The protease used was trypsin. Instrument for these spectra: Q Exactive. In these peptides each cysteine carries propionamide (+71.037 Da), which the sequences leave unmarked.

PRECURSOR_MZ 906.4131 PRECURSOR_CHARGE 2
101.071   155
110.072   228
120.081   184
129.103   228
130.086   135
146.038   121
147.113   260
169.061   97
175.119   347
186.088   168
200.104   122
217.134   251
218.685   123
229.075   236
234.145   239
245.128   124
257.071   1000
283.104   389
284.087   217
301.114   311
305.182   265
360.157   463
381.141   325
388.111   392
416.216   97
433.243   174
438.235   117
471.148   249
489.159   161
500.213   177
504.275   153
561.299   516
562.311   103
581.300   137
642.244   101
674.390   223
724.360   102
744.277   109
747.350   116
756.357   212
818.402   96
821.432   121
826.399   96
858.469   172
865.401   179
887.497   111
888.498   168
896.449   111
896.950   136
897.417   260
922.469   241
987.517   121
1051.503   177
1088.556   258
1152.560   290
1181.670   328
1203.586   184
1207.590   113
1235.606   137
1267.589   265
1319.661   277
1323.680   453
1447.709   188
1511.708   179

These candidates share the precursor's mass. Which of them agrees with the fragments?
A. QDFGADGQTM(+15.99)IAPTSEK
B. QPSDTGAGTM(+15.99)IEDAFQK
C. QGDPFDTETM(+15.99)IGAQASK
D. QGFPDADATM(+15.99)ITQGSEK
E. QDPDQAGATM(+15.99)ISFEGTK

Selected: C, QGDPFDTETM(+15.99)IGAQASK.

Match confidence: very high, 99%
Ion assignments: y1 (147.11), y2 (234.15), y3 (305.18), y4 (433.24), y5 (504.28), y6 (561.30), y7 (674.39), y9 (922.47), y10 (1051.50), y11 (1152.56), y12 (1267.59), y14 (1511.71), y14^2 (756.36), b2 (186.09), b3 (301.11), y1-H2O (129.10), y1-NH3 (130.09), y4-NH3 (416.22), y9-CH4SO (858.47), y10-CH4SO (987.52), y11-CH4SO (1088.56), y12-CH4SO (1203.59), y14-CH4SO (1447.71), y14-CH4SO^2 (724.36), y14-H2O^2 (747.35), b2-NH3 (169.06), b3-H2O (283.10), b3-NH3 (284.09), b4-NH3 (381.14), a1 (101.07), int(AQ) (200.10), int(PF-CO) (217.13), int(PF) (245.13), int(DPF) (360.16), imm F (120.08)